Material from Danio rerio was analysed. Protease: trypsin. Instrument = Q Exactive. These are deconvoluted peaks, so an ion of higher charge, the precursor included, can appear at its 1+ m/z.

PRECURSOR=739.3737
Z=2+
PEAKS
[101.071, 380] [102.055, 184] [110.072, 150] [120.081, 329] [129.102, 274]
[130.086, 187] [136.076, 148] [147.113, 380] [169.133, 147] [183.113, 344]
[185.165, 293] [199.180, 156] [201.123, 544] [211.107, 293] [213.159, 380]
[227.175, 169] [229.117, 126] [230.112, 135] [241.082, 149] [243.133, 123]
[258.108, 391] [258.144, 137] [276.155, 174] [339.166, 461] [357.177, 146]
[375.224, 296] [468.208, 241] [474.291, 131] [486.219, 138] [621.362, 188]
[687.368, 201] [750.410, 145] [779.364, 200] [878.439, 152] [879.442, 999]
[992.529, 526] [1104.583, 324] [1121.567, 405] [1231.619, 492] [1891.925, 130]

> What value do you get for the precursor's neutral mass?
With 1.00728 as the proton mass, (m/z − 1.00728) × 2 = 1476.733 Da.

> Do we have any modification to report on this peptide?
Negative.

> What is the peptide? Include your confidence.
EVQEIEEFVVEK, probability 99%

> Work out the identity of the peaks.
101.071 (Imm-Q) | 102.055 (a1) | 120.081 (Imm-F) | 129.102 (y1-18) | 130.086 (y1-17) | 147.113 (y1) | 201.123 (a2) | 211.107 (b2-18) | 229.117 (b2) | 230.112 (internal-QE-28) | 243.133 (internal-EI) | 258.108 (internal-QE) | 258.144 (y2-18) | 276.155 (y2) | 339.166 (b3-18) | 357.177 (b3) | 375.224 (y3) | 468.208 (b4-18) | 474.291 (y4) | 486.219 (b4) | 621.362 (y5) | 750.410 (y6) | 879.442 (y7) | 992.529 (y8) | 1121.567 (y9) | 1231.619 (y10-18)

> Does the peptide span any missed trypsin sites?
Count: 0.